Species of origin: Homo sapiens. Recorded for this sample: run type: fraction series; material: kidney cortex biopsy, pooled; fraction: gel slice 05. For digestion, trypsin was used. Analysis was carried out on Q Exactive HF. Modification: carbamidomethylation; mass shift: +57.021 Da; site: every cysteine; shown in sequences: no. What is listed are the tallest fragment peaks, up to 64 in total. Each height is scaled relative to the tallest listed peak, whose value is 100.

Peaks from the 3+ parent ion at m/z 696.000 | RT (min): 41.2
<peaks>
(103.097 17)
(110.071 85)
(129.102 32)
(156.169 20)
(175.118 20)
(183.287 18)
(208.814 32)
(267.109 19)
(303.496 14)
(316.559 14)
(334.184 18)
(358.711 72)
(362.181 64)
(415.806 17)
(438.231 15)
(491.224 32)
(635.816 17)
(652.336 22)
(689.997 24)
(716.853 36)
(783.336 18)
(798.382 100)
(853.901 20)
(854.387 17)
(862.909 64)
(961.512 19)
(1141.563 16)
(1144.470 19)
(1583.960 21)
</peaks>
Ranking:
* (pyro)-QLHEYETELEDERKQR | 90%
Modifications: cyclisation to pyroglutamate on the N-terminus; Molecular formula: C88H136N26O33; Calculated monoisotopic mass: 2084.9763 Da; Share of listed intensity explained: 69%; Bond coverage: 6 of 15; Protein: Myosin-11 (MYH11, P35749); Order taken from the database: Q1-H3, T7-D11, E12-Q15
Matched peaks: 175.12 y1 | 358.71 y5^2+ | 652.34 y10^2+ | 716.85 y11^2+ | 798.38 y12^2+ | 862.91 y13^2+ | 362.18 b3 | 491.22 b4 | 783.34 b6 | 853.90 y13-H2O^2+ | 854.39 y13-NH3^2+ | 334.18 a3 | 690.00 precursor-H2O^3+ | 267.11 int HE | 110.07 H immonium